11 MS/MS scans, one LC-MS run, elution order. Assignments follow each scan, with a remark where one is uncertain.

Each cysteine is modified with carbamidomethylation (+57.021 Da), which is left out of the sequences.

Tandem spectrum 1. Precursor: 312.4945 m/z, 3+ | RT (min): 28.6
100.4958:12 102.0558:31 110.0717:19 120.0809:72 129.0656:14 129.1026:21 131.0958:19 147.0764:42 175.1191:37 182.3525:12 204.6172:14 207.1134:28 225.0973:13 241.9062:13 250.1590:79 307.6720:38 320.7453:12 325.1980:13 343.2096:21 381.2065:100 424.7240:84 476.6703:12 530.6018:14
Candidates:
* SSFDRPAR (confidence 99%)
Chemical formula: C39H62N14O13 | Cleavages seen: 6 of 7 | Source protein: Hyaluronan/mRNA-binding protein domain-containing protein (LOC112284419, A0A2K1L732) | Protein positions: 130-137
Fragment matches: 381.2065: y6(2+), 424.7240: y7(2+), 250.1590: y4(2+), 120.0809: imm(F), 147.0764: a2, 307.6720: y5(2+), 175.1191: y1, 343.2096: y3, 325.1980: y3-18

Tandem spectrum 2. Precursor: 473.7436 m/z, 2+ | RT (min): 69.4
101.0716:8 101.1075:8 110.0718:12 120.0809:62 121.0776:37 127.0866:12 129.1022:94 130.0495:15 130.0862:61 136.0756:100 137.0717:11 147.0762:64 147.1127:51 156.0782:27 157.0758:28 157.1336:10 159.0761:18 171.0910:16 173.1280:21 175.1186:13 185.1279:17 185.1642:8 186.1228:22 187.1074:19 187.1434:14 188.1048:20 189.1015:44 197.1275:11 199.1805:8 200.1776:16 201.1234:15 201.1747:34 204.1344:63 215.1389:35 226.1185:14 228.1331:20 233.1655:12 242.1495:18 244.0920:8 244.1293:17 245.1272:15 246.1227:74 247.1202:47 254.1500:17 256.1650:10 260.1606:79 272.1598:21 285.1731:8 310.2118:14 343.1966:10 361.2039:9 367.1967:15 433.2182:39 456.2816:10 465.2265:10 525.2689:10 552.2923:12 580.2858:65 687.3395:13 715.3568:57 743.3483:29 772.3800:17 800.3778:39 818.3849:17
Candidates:
* RFEFYGK (confidence 80%)
Fragment matches: 136.0756: imm(Y), 129.1022: y1-18, 580.2858: b4, 204.1344: y2, 120.0809: imm(F), 130.0862: y1-17, 715.3568: a5, 147.1127: y1, 433.2182: b3, 800.3778: b6, 743.3483: b5, 186.1228: y2-18, 187.1074: y2-17, 772.3800: a6, 367.1967: y3, 552.2923: a4, 465.2265: parent-17(2+), 101.1075: imm(K)

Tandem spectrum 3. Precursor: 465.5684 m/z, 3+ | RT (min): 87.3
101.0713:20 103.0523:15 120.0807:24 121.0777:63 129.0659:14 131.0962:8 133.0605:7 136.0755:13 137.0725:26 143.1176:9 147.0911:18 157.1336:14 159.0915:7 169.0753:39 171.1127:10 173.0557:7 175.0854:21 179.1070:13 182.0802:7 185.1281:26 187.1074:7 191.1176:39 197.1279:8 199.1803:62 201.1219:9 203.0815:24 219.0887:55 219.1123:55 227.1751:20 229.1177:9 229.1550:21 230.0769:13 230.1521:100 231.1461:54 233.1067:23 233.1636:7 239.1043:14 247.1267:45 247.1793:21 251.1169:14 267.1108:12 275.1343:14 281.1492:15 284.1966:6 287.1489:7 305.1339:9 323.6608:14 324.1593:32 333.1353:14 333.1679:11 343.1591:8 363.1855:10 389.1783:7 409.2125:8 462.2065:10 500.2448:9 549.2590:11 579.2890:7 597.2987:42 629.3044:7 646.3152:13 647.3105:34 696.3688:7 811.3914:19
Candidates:
* GALDGGLDVPHSEK (confidence 90%)
Chemical formula: C59H95N17O22 | Cleavages seen: 6 of 13
Fragment matches: 597.2987: y5, 101.0713: a2, 811.3914: y7, 129.0659: b2, 363.1855: y3, 500.2448: y4, 579.2890: y5-18, 696.3688: y6

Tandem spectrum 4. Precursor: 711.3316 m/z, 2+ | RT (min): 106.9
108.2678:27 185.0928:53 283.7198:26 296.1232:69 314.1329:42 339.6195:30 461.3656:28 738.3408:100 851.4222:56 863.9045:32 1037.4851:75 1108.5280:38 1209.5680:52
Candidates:
* DPTAGELGSNFGEK (confidence 90%)
Chemical formula: C60H92N16O24 | Cleavages seen: 5 of 13 | Source protein: 4a-hydroxytetrahydrobiopterin dehydratase (LOC112293617, A9RE68) | Protein positions: 63-76
Fragment matches: 738.3408: y7, 1037.4851: y10, 296.1232: b3-18, 851.4222: y8, 185.0928: a2, 1209.5680: y12, 314.1329: b3, 1108.5280: y11

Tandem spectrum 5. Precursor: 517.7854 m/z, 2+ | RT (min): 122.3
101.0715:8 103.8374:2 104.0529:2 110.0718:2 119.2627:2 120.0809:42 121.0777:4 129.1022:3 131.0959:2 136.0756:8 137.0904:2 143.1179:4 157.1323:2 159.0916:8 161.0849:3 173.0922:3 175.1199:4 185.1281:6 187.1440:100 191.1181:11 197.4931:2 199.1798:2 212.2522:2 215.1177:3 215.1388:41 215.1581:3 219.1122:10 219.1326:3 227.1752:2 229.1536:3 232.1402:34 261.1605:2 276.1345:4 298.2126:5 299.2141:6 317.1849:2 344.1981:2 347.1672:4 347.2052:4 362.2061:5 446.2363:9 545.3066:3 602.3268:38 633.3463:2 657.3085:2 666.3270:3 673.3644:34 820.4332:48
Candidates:
* TLFAGVVDGR (confidence 99%)
Chemical formula: C46H75N13O14 | Cleavages seen: 8 of 9
Fragment matches: 187.1440: a2, 820.4332: y8, 120.0809: imm(F), 215.1388: b2, 602.3268: y6, 232.1402: y2, 673.3644: y7, 191.1181: int(FA-28), 219.1122: int(FA), 446.2363: y4, 362.2061: b3, 175.1199: y1, 347.1672: y3, 276.1345: int(FAG), 215.1177: y2-17, 545.3066: y5, 344.1981: b3-18, 261.1605: int(LF)

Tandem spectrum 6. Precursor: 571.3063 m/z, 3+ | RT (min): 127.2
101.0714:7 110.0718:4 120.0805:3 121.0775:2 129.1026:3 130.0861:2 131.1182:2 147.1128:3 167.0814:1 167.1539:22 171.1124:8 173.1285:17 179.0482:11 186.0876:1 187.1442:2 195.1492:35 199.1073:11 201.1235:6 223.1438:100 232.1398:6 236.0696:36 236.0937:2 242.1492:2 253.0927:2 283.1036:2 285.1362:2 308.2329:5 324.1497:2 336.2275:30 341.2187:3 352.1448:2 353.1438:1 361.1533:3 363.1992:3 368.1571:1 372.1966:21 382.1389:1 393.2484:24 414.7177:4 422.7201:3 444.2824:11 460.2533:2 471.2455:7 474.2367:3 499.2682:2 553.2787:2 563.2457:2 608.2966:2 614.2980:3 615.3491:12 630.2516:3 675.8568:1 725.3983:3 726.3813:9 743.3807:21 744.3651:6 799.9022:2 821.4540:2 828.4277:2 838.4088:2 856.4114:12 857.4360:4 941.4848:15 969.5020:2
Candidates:
* ITFHDEILQGNPSLK (confidence 90%)
Chemical formula: C77H122N20O24 | Cleavages seen: 9 of 14
Fragment matches: 856.4114: b7, 615.3491: y6, 444.2824: y4, 726.3813: y7-17, 101.0714: imm(Q), 110.0718: imm(H), 129.1026: y1-18, 120.0805: imm(F), 147.1128: y1, 363.1992: y7-18(2+), 725.3983: y7-18, 614.2980: b5, 828.4277: a7, 187.1442: a2, 838.4088: b7-18, 969.5020: b8, 799.9022: y14(2+), 130.0861: y1-17, 499.2682: b4, 675.8568: y12(2+)

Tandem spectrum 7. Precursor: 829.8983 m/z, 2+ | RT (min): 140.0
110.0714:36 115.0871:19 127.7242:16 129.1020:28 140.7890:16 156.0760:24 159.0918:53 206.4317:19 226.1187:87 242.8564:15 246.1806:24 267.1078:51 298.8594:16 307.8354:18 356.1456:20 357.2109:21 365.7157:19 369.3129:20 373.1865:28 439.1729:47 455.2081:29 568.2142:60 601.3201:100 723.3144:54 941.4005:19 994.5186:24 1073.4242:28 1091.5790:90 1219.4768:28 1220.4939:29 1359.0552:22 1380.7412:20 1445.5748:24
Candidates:
* WDHEPFFVPEEVK (confidence 90%)
Chemical formula: C80H107N17O22 | Cleavages seen: 5 of 12 | Source protein: transketolase (LOC112282252, A0A2K1KHY8) | Protein positions: 366-378
Fragment matches: 601.3201: y5, 1091.5790: y9, 568.2142: b4, 159.0918: imm(W), 267.1078: int(HE), 439.1729: b3, 110.0714: imm(H), 129.1020: y1-18, 246.1806: y2, 994.5186: y8, 357.2109: y3-18, 356.1456: int(PEE), 941.4005: b7-18

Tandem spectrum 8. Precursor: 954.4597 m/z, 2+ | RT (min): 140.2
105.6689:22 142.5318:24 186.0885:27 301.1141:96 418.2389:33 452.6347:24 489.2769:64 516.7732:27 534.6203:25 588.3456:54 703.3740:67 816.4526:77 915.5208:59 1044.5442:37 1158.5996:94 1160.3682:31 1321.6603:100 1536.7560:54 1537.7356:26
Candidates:
* ANDASQYNEVIDVASGVR (confidence 99%)
Chemical formula: C79H126N24O31 | Cleavages seen: 11 of 17
Fragment matches: 1321.6603: y12, 301.1141: b3, 1158.5996: y11, 816.4526: y8, 703.3740: y7, 489.2769: y5, 915.5208: y9, 588.3456: y6, 1536.7560: y14, 418.2389: y4, 186.0885: b2

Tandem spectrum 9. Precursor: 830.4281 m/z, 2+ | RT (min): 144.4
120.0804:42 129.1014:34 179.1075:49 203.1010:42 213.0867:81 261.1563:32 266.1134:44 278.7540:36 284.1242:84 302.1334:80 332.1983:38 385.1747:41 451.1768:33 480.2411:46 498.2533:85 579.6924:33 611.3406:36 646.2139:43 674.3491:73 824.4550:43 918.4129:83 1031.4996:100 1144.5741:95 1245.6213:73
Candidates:
* ETAITLLEDGQDLNK (confidence 99%)
Chemical formula: C70H118N18O28 | Cleavages seen: 7 of 14 | Source protein: ACT domain-containing protein (LOC112277534, A0A2K1IDZ6) | Protein positions: 172-186
Fragment matches: 1031.4996: y9, 1144.5741: y10, 498.2533: b5-18, 284.1242: b3-18, 918.4129: y8, 213.0867: b2-18, 302.1334: b3, 1245.6213: y11, 674.3491: y6, 203.1010: a2, 611.3406: b6-18, 129.1014: y1-18, 261.1563: y2

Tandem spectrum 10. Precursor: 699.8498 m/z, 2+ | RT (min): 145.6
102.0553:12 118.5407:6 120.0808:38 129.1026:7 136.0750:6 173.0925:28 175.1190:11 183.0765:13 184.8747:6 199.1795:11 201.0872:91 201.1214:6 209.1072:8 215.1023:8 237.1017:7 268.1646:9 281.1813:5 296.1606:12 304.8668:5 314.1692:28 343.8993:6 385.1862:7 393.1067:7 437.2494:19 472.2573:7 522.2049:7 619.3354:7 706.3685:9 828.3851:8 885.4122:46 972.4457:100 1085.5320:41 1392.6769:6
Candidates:
* EALLSGEFDYVR (confidence 99%)
Chemical formula: C63H95N15O21 | Cleavages seen: 7 of 11 | Source protein: phosphoglycerate mutase (2,3-diphosphoglycerate-independent) (LOC112277448, A9TEP2) | Protein positions: 415-426
Fragment matches: 972.4457: y8, 201.0872: b2, 885.4122: y7, 1085.5320: y9, 120.0808: imm(F), 314.1692: b3, 173.0925: a2, 437.2494: y3, 183.0765: b2-18, 102.0553: a1, 296.1606: b3-18, 175.1190: y1, 828.3851: y6, 201.1214: int(LS), 136.0750: imm(Y)

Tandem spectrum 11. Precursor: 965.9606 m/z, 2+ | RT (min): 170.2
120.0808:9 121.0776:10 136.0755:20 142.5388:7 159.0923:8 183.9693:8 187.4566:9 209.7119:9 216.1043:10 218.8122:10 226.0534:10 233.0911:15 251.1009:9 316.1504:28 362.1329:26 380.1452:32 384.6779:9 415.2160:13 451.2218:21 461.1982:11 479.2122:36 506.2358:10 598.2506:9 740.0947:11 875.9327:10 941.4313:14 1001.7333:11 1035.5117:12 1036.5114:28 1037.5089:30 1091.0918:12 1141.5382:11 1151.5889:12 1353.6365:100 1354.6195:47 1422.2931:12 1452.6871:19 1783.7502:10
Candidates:
* YSEVVPDTVIFDDFER (confidence 90%)
Chemical formula: C88H127N19O30 | Cleavages seen: 7 of 15 | Source protein: transaldolase (LOC112292756, A9TQS8) | Protein positions: 82-97
Fragment matches: 1353.6365: y11, 479.2122: b4, 380.1452: b3, 316.1504: int(SEV), 362.1329: b3-18, 451.2218: y3, 136.0755: imm(Y), 1452.6871: y12, 233.0911: b2-18, 941.4313: y7, 415.2160: int(SEVV), 1141.5382: y9, 461.1982: b4-18, 120.0808: imm(F), 251.1009: b2

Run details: Organism: Physcomitrium patens. Sample details: material: protonema; treatment: high light; time: 1 h; mixed genotypes: wild type background (plastid roGFP2 sensor line) and gr1 knockout. For digestion, trypsin was used. Fragment spectra were generated by HCD and measured on Q Exactive.